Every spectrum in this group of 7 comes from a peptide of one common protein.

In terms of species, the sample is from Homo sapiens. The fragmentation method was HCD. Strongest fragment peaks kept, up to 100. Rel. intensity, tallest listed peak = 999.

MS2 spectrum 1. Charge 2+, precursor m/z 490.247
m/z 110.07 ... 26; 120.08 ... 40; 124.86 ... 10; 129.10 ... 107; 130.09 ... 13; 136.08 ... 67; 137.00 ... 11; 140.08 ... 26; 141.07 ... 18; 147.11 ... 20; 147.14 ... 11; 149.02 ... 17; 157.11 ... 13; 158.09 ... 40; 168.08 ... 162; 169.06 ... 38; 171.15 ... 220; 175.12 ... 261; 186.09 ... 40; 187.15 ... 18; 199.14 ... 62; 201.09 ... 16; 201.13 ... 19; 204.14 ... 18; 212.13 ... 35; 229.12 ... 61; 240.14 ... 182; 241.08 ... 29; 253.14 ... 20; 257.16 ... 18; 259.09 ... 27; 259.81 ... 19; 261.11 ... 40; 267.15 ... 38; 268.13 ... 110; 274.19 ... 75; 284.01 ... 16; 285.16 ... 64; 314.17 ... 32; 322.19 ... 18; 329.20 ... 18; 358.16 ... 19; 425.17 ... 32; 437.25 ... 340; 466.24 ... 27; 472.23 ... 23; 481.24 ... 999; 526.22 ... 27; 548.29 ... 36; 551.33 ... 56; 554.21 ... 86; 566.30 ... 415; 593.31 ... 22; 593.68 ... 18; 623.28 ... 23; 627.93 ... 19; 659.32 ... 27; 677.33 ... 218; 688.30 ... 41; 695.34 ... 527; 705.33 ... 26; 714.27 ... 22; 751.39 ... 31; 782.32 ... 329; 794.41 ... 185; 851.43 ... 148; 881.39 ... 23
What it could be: {"QGVEEYVR": "high, 99%"}
Ion assignments:
precursor-H2O++	481.24
y5	695.34
y4	566.30
y3	437.25
y1	175.12
y5-H2O	677.33
y6	794.41
b2-H2O	168.08
y7	851.43
b3-NH3	268.13
y2	274.19
imm Y	136.08
b3	285.16
internal VE	229.12
b6-H2O	688.30
a2	158.09
b2	186.09
b2-NH3	169.06
b3-H2O	267.15
y4-H2O	548.29
internal EE-H2O	241.08
b5-NH3	526.22
internal EE	259.09
internal VEE	358.16
internal VE-CO	201.13
a3	257.16
y1-H2O	157.11

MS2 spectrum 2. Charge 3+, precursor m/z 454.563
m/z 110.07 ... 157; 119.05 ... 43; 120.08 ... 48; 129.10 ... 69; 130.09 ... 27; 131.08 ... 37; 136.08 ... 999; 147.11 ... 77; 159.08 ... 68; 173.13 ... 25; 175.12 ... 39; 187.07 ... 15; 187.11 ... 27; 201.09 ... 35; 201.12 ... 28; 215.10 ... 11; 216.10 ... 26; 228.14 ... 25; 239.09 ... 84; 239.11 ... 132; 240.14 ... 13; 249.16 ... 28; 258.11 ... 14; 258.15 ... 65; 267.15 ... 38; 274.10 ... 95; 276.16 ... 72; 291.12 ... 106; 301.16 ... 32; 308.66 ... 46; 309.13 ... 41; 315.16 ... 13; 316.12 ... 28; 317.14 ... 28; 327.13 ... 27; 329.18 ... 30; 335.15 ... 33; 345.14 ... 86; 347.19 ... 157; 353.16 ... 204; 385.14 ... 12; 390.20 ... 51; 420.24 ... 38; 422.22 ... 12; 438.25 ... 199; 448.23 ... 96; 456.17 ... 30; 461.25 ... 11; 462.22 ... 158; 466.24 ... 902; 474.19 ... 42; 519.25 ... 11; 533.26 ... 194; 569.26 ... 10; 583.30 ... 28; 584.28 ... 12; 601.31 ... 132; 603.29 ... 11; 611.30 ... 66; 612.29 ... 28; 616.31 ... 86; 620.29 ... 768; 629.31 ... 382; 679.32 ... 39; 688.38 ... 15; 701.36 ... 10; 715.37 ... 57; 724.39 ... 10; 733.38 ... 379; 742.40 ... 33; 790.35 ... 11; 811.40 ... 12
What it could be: {"HTNLYLSADAEK": "high, 99%"}
Ion assignments:
imm Y	136.08
b4	466.24
y6	620.29
b5	629.31
y7	733.38
b3	353.16
a4	438.25
y5	533.26
y4	462.22
imm H	110.07
y3	347.19
b2	239.11
a5	601.31
b4-H2O	448.23
internal SAD	274.10
internal SADA	345.14
y1	147.11
y2	276.16
y1-H2O	129.10
internal SA	159.08
b5-H2O	611.30
y2-H2O	258.15
y7-H2O	715.37
internal SA-CO	131.08
internal AE	201.09
b6	742.40
b3-H2O	335.15
y3-H2O	329.18
internal DAE	316.12
internal LS	201.12
y1-NH3	130.09
internal TN	216.10
internal NL	228.14
internal LS-CO	173.13
internal AD	187.07
internal ADA	258.11
b5++	315.16
b6-H2O	724.39

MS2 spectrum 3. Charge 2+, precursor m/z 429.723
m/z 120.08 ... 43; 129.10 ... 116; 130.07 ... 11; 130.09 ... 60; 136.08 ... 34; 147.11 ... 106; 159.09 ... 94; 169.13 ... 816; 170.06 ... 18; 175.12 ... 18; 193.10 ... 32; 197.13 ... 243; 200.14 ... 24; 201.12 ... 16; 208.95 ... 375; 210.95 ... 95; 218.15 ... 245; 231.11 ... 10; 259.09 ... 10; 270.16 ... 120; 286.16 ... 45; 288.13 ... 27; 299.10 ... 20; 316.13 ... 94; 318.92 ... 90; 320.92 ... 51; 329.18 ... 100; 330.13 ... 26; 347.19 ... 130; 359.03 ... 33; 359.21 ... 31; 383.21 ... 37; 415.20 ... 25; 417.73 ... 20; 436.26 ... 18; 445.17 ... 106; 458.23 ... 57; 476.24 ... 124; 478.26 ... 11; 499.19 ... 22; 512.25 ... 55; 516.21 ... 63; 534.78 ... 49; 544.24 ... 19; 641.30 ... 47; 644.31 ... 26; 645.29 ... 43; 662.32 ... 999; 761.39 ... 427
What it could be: {"PVWEEAK": "high, 99%"}
Ion assignments:
y5	662.32
a2	169.13
y6	761.39
y2	218.15
b2	197.13
y3	347.19
y4	476.24
y1-H2O	129.10
y1	147.11
internal WEE	445.17
y3-H2O	329.18
internal WE	316.13
imm W	159.09
internal WEEA	516.21
y1-NH3	130.09
y4-H2O	458.23
b4	512.25
b5	641.30
internal VW	286.16
y5-NH3	645.29
b3	383.21
internal WE-CO	288.13
internal EEA	330.13
y5-H2O	644.31
internal VWE	415.20
y2-H2O	200.14
internal VWEE	544.24
y2-NH3	201.12
internal EE	259.09

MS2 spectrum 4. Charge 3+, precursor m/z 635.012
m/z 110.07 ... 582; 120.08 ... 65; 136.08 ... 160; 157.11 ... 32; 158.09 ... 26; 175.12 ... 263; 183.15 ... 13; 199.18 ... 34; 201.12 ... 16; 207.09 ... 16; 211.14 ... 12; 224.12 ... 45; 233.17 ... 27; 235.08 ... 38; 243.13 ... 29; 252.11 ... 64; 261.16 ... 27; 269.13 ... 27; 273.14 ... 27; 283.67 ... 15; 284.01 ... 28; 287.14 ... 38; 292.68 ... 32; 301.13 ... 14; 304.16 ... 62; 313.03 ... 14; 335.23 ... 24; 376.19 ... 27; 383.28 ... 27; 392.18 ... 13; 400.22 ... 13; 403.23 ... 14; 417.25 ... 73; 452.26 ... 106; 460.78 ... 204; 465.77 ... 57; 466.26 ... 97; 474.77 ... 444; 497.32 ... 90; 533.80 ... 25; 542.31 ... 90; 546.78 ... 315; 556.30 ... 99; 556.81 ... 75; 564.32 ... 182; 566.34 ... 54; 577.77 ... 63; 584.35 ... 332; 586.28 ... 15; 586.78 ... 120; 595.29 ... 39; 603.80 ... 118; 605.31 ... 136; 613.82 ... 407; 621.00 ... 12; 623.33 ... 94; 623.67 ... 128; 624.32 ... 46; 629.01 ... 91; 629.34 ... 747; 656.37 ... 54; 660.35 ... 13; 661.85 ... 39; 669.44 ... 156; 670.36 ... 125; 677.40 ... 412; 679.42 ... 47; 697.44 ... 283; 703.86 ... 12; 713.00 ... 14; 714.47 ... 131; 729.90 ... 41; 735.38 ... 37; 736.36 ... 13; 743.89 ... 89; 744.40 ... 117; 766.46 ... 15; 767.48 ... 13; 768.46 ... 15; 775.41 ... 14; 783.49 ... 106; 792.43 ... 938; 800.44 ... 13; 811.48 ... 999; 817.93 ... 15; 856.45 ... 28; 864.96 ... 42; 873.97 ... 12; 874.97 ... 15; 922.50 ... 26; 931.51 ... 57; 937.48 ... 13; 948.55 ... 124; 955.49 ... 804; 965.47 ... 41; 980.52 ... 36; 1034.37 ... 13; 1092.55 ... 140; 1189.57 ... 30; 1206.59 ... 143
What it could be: {"RLINSINHYDLFIER": "high, 99%"}
Ion assignments:
b7	811.48
y6	792.43
y7	955.49
precursor-NH3+++	629.34
imm H	110.07
b8++	474.77
y5	677.40
b10++	613.82
b5	584.35
y8++	546.78
b6	697.44
y1	175.12
y4	564.32
imm Y	136.08
a6	669.44
y9	1206.59
y8	1092.55
b10-NH3++	605.31
b11++	670.36
b8	948.55
y9++	603.80
b12++ isotope	744.40
a7	783.49
b8-NH3++	466.26
precursor-H2O+++	629.01
b4	497.32
b12++	743.89
y3	417.25
imm F	120.08
internal NH	252.11
y2	304.16
b8-H2O++	465.77
b8-NH3	931.51
b5-H2O	566.34
b6-H2O	679.42
internal NH-CO	224.12
b14++	864.96
y9-NH3++	595.29
b11-NH3++	661.85
y2-NH3	287.14
b12-NH3++	735.38
b5++	292.68
y1-H2O	157.11
y9-NH3	1189.57
internal IE	243.13
b14-NH3++	856.45
internal LF-CO	233.17
internal HY-CO	273.14
b3	383.28
internal DLF	376.19
internal LF	261.16
y1-NH3	158.09
internal SI	201.12
b5-H2O++	283.67
internal HY	301.13
y6-NH3	775.41
b13++	800.44
internal YDL	392.18
y3-NH3	400.22
y7-H2O	937.48
y14++	873.97
y11++	703.86

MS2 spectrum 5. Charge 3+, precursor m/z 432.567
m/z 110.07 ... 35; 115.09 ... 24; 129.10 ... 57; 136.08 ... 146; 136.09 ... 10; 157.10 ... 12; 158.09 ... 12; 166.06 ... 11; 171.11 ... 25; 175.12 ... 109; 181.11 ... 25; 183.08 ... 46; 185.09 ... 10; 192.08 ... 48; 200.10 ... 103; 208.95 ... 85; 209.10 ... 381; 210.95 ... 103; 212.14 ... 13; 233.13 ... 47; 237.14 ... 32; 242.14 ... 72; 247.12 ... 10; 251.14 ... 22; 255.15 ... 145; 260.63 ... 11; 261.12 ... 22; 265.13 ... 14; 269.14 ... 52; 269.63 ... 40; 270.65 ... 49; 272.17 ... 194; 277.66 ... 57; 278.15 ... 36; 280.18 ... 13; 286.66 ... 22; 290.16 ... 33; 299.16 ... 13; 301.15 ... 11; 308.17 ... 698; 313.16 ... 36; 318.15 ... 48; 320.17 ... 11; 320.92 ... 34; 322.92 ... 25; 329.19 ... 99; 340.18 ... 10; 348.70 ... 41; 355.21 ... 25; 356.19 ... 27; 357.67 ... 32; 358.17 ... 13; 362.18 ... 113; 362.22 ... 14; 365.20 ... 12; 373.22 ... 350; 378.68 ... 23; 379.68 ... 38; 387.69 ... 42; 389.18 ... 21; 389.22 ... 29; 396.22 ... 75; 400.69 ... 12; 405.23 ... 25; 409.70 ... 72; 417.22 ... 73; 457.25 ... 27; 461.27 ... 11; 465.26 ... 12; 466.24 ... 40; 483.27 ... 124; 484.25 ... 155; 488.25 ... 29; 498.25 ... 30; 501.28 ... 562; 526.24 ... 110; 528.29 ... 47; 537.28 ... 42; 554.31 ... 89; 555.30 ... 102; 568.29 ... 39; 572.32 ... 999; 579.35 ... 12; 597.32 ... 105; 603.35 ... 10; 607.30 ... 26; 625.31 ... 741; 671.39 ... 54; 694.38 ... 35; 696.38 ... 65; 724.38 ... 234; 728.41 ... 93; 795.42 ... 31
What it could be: {"AHVPYGVAQTPR": "high, 99%"}
Ion assignments:
y5	572.32
b6	625.31
b3	308.17
y4	501.28
b2	209.10
y3	373.22
b7	724.38
y2	272.17
y4-NH3	484.25
imm Y	136.08
y2-NH3	255.15
y4-H2O	483.27
y1	175.12
a6	597.32
internal AQ	200.10
y5-NH3	555.30
y7	728.41
y5-H2O	554.31
internal VPYG	417.22
y4-H2O++	242.14
a7	696.38
y5-H2O++	277.66
internal GV-CO	129.10
y6	671.39
internal PYG	318.15
internal PY-CO	233.13
b5	568.29
b6++	313.16
y5-NH3++	278.15
imm H	110.07
b3-H2O	290.16
internal HV	237.14
b8	795.42
internal PYGVA	488.25
y3-NH3	356.19
b6-H2O	607.30
b4	405.23
internal VA	171.11
y3-H2O	355.21
a2	181.11
internal PY	261.12
y5++	286.66
y4++	251.14
a3	280.18
internal GV	157.10
y1-NH3	158.09
internal AQT	301.15

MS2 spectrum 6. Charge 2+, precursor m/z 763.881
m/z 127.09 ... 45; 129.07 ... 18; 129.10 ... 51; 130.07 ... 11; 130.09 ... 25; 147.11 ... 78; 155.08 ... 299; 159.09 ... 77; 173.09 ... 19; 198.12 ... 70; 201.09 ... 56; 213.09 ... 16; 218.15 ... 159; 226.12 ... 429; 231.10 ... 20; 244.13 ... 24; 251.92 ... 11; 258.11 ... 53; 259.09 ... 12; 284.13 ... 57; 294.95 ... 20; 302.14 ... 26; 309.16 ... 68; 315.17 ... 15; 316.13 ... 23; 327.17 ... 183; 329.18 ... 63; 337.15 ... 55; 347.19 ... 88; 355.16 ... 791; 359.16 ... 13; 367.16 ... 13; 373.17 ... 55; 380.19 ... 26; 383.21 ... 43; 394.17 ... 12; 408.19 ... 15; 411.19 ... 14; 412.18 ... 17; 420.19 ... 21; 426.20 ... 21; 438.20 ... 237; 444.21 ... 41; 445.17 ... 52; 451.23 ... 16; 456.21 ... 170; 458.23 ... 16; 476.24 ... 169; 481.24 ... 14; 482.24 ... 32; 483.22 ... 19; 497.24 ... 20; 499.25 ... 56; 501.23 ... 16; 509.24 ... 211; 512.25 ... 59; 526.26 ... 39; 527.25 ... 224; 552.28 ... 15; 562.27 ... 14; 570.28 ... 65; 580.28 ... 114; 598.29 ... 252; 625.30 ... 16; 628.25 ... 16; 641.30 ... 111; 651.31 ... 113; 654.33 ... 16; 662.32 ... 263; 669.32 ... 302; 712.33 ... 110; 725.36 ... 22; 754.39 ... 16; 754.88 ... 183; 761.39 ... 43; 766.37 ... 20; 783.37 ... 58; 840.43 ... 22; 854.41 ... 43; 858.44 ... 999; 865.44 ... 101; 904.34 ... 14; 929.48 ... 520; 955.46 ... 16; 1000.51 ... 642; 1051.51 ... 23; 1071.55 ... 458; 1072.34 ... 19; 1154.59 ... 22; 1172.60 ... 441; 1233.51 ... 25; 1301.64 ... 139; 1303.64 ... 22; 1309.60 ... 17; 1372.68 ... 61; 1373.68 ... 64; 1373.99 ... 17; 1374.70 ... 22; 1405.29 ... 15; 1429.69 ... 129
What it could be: {"PGAETAAAPVWEEAK": "high, 99%"}
Ion assignments:
y7	858.44
b4	355.16
y9	1000.51
y8	929.48
y10	1071.55
y11	1172.60
b3	226.12
b8	669.32
b2	155.08
y5	662.32
b7	598.29
b5-H2O	438.20
b6	527.25
b6-H2O	509.24
precursor-H2O++	754.88
a4	327.17
b5	456.21
y4	476.24
y2	218.15
y12	1301.64
y14	1429.69
b7-H2O	580.28
internal PVWEEA	712.33
b10	865.44
y3	347.19
y1	147.11
imm W	159.09
a3	198.12
y13 isotope	1373.68
y3-H2O	329.18
y13	1372.68
internal PVWE	512.25
internal AET-H2O	284.13
a6	499.25
internal AE	201.09
b4-H2O	337.15
internal AETA	373.17
internal GAE	258.11
internal WEE	445.17
y1-H2O	129.10
a2	127.09
internal PVW	383.21
y6	761.39
internal AET	302.14
y1-NH3	130.09
internal TAA	244.13
internal WE	316.13
y11-H2O	1154.59
y7-H2O	840.43
internal ET	231.10
b9	766.37
internal TA	173.09
internal GA	129.07
b13	1309.60
internal ET-H2O	213.09
y4-H2O	458.23
internal TAAA	315.17
internal GAET	359.16
internal EE	259.09

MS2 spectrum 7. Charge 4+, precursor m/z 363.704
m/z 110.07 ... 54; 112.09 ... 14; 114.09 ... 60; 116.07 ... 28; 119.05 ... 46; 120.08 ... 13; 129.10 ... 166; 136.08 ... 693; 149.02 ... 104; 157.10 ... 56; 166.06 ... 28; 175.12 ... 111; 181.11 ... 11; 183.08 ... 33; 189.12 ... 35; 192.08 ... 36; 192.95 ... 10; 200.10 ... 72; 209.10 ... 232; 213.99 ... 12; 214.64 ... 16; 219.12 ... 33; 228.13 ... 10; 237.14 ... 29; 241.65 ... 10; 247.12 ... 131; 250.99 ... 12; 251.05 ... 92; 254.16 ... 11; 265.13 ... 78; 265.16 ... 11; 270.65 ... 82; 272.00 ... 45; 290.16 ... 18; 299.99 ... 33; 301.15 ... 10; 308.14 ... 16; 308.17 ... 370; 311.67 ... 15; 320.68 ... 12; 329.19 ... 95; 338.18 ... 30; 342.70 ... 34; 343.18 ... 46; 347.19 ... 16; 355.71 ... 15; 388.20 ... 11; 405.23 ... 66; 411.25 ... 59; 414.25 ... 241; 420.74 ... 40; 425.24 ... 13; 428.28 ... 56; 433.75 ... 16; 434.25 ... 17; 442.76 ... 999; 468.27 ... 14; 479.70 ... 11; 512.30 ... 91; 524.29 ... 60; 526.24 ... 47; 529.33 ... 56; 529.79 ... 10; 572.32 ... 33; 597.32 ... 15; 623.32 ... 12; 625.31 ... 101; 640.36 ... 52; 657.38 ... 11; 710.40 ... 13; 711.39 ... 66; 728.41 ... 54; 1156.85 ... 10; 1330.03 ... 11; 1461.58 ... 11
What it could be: {"AHVPYGVAQTPRR": "high, 99%"}
Ion assignments:
y8++	442.76
imm Y	136.08
b3	308.17
y7++	414.25
b2	209.10
internal GV-CO	129.10
y1	175.12
b6	625.31
y5++	329.19
y4-NH3	512.30
internal AQ	200.10
y6-NH3	711.39
b4	405.23
y9++	524.29
y3-NH3	411.25
y4	529.33
internal GV	157.10
y3	428.28
y6	728.41
imm H	110.07
y5-NH3	640.36
internal HV	237.14
b3-H2O	290.16
y8-NH3++	434.25
y3++	214.64
y8-H2O++	433.75
y6-H2O++	355.71
imm R-NH3	112.09
y5-NH3++	320.68
internal PR	254.16
a2	181.11
y5	657.38
internal GVA	228.13
internal AQT	301.15

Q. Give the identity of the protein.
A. Cytosolic 5'-nucleotidase 1A (NT5C1A, Q9BXI3).

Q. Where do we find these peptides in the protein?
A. PGAETAAAPVWEEAK (17-31), PVWEEAK (25-31), QGVEEYVR (74-81), RLINSINHYDLFIER (136-150), HTNLYLSADAEK (167-178), AHVPYGVAQTPR (345-356), AHVPYGVAQTPRR (345-357).

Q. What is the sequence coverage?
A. 63 out of 368 residues (17%).